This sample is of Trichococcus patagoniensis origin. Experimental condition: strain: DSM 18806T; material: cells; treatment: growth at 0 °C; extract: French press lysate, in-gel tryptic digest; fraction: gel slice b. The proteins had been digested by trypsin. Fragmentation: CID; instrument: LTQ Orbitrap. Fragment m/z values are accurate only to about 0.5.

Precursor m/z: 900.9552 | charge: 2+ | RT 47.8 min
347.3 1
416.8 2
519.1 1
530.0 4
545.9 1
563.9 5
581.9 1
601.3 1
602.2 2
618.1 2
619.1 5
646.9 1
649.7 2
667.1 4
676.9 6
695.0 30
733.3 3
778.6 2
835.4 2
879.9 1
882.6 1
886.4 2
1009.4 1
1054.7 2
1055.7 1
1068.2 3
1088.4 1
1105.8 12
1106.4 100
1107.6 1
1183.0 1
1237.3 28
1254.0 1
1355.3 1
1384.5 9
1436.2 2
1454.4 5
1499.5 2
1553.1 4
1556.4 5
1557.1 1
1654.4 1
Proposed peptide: MLGDFMPIYDATVVTK
Confidence in the match: confident
Competing matches: none
Mods: none
Molecular formula: C82H129N17O24S2
Share of listed intensity explained: 82%
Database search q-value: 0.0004
From protein: Glutamyl-tRNA(Gln) amidotransferase subunit A (gatA, A0A2T5IMB0)
Position in protein: 93-108
Organism: Trichococcus patagoniensis
Neutral mass: 1799.896 Da
Peak labels: b4 416.8, y5-NH3 530.0, b5-H2O 545.9, b5 563.9, y6 618.1, y11^2 619.1, a6 667.1, b6-H2O 676.9, b6 695.0, y7 733.3, b9 1068.2, y10 1106.4, y10 iso1 1107.6, y11 1237.3, b12 1355.3, y12 1384.5, b13 1454.4, y14 1556.4